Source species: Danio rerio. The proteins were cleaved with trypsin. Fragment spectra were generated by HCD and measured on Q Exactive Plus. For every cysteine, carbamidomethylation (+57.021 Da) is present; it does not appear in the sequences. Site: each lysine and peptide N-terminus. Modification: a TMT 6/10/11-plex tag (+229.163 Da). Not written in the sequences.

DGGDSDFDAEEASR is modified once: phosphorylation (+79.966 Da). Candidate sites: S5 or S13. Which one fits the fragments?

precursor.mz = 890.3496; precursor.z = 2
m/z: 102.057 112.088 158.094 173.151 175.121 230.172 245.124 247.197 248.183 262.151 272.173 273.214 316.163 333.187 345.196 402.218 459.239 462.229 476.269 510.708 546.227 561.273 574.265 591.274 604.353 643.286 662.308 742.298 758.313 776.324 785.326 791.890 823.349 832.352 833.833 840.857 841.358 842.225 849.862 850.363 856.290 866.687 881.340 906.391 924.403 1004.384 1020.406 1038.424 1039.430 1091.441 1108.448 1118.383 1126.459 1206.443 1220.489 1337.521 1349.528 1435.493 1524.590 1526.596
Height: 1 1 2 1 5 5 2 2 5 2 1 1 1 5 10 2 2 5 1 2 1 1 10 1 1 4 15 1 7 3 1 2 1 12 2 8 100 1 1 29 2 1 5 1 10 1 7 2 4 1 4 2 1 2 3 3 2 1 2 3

The modification resides on S5; written in full, DGGDS[Phospho]DFDAEEASR. There is a fit between y3 at 333.187, y6 at 662.308 and y8 at 924.403 and S5, and none between y3 at 333.187, y6 at 662.308 and y8 at 924.403 and S13.

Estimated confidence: confident
Fragment matches: 158.094 is y1-NH3, 175.121 is y1, 245.124 is y2-NH3, 262.151 is y2, 316.163 is y3-NH3, 333.187 is y3, 345.196 is b1, 402.218 is b2, 459.239 is b3, 462.229 is y4, 574.265 is b4, 591.274 is y5, 643.286 is b5-H3PO4, 662.308 is y6, 758.313 is b6-H3PO4, 841.358 is precursor-H3PO4++, 856.290 is b6, 881.340 is precursor-H2O++, 906.391 is y8-H2O, 924.403 is y8, 1020.406 is b8-H3PO4, 1039.430 is y9, 1091.441 is b9-H3PO4, 1108.448 is y10-H3PO4, 1118.383 is b8, 1220.489 is b10-H3PO4, 1337.521 is y13-H3PO4, 1349.528 is b11-H3PO4, 1435.493 is y13